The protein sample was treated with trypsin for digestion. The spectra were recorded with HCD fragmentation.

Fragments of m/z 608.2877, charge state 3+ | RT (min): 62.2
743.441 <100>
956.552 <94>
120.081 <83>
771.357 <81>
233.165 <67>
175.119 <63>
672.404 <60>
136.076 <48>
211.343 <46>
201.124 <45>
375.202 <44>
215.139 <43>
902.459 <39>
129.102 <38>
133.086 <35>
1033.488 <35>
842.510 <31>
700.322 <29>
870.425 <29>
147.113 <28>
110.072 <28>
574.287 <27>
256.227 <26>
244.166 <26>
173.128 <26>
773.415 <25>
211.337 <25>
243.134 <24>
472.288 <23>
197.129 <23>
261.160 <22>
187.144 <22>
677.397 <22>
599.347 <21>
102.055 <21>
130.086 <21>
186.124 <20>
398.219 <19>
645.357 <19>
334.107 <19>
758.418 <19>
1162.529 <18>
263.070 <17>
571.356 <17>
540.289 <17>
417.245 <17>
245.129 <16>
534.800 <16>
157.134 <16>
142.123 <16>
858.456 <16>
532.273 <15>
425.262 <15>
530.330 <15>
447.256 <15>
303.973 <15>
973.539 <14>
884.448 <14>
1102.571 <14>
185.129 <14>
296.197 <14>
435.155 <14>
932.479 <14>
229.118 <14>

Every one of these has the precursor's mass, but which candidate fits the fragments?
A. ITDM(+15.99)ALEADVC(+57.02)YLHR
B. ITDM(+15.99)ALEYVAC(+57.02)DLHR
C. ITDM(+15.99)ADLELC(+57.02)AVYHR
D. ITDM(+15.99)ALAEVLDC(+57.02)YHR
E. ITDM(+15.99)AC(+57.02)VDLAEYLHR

B fits best.

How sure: 99%
What each peak is: Imm-E (102.055), Imm-H (110.072), Imm-Y (136.076), y1 (175.119), a2 (187.144), b2-H2O (197.129), b2 (215.139), int(DM(+15.99)A) (334.107), y3 (425.262), int(TDM(+15.99)A) (435.155), y4 (540.289), y5 (700.322), y6 (771.357), y7 (870.425), y8 (1033.488), y9 (1162.529)